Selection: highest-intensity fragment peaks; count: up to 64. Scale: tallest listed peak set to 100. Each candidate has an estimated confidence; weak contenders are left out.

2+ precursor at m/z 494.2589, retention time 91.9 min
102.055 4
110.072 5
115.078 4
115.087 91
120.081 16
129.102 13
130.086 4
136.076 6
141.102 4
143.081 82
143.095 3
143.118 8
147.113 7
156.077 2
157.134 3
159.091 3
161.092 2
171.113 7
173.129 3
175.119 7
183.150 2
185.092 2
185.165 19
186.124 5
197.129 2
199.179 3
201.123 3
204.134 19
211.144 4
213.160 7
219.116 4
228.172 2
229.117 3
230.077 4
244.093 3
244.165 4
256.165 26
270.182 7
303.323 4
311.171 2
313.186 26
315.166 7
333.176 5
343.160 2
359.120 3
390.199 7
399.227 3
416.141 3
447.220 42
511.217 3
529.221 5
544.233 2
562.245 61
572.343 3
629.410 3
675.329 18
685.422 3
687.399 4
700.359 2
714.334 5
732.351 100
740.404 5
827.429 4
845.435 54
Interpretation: (carb)-VLGIDGGEGK
Confidence: 0.85
Molecular formula: C41H70N12O16; Bonds covered: 9 of 9; Species: Saccharomyces cerevisiae; Order not shown by the fragments: none
Peaks accounted for: 147.113 -> y1, 204.134 -> y2, 333.176 -> y3, 390.199 -> y4, 447.220 -> y5, 562.245 -> y6, 675.329 -> y7, 732.351 -> y8, 845.435 -> y9, 143.081 -> b1, 256.165 -> b2, 313.186 -> b3, 129.102 -> y1-H2O, 130.086 -> y1-NH3, 186.124 -> y2-H2O, 315.166 -> y3-H2O, 544.233 -> y6-H2O, 714.334 -> y8-H2O, 827.429 -> y9-H2O, 115.087 -> a1, 228.172 -> a2, 143.118 -> int LG-CO, 171.113 -> int LG, 201.123 -> int ID-CO, 229.117 -> int ID, 230.077 -> int DGG, 244.093 -> int GGE, 343.160 -> int GIDG, 359.120 -> int DGGE, 102.055 -> Imm-E

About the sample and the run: Enzymatic digestion was performed using trypsin. MS/MS fragmentation: HCD.